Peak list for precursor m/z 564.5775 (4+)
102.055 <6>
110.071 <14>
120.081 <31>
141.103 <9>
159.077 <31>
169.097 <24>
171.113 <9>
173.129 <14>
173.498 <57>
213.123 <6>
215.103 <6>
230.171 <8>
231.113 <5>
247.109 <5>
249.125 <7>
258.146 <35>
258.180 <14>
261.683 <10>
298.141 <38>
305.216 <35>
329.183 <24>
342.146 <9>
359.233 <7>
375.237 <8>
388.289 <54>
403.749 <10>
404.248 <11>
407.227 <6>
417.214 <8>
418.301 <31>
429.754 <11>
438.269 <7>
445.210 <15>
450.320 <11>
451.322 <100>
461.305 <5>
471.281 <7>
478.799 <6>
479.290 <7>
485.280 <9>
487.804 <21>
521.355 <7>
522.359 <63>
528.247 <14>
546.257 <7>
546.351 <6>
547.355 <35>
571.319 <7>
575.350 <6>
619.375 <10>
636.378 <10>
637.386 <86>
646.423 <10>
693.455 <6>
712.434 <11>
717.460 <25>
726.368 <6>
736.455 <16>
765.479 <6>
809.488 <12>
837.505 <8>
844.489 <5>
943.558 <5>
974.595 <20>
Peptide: TGVAVNK[TMTpro]PAEFTVDAK[TMTpro] (confidence 0.99)
Mods: a TMTpro tag on K7 and a TMTpro tag on K16; Matched intensity: 63%; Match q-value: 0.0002; Taxon: Mus musculus; Observed mass: 2254.281 Da; Residues whose order the peaks leave open: T1-G2, V5-K7, P8-F11
Peak annotations:
102.055 <6> "immonium E"
110.071 <14> "none"
120.081 <31> "immonium F"
141.103 <9> "internal PA-28"
159.077 <31> "b2"
169.097 <24> "internal PA"
171.113 <9> "internal VA"
173.129 <14> "none"
173.498 <57> "none"
213.123 <6> "none"
215.103 <6> "internal VD"
230.171 <8> "none"
231.113 <5> "internal FT-18"
247.109 <5> "none"
249.125 <7> "internal FT"
258.146 <35> "b3"
258.180 <14> "none"
261.683 <10> "y2(2+)"
298.141 <38> "internal PAE"
305.216 <35> "tag ion"
329.183 <24> "b4"
342.146 <9> "none"
359.233 <7> "none"
375.237 <8> "none"
388.289 <54> "none"
403.749 <10> "none"
404.248 <11> "none"
407.227 <6> "none"
417.214 <8> "none"
418.301 <31> "none"
429.754 <11> "none"
438.269 <7> "none"
445.210 <15> "internal PAEF"
450.320 <11> "none"
451.322 <100> "y1"
461.305 <5> "none"
471.281 <7> "none"
478.799 <6> "b7-18(2+)"
479.290 <7> "b7-17(2+)"
485.280 <9> "none"
487.804 <21> "b7(2+)"
521.355 <7> "none"
522.359 <63> "y2"
528.247 <14> "none"
546.257 <7> "internal PAEFT"
546.351 <6> "none"
547.355 <35> "internal NK[TMTpro]"
571.319 <7> "none"
575.350 <6> "none"
619.375 <10> "y3-18"
636.378 <10> "none"
637.386 <86> "y3"
646.423 <10> "internal VNK[TMTpro]"
693.455 <6> "none"
712.434 <11> "none"
717.460 <25> "internal AVNK[TMTpro]"
726.368 <6> "none"
736.455 <16> "y4"
765.479 <6> "none"
809.488 <12> "none"
837.505 <8> "y5"
844.489 <5> "none"
943.558 <5> "none"
974.595 <20> "b7"

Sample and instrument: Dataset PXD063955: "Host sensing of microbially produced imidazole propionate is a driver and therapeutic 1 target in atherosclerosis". The sample derives from Mus musculus. Protein digestion was performed with trypsin. MS instrument: Orbitrap Fusion | fragmentation: HCD.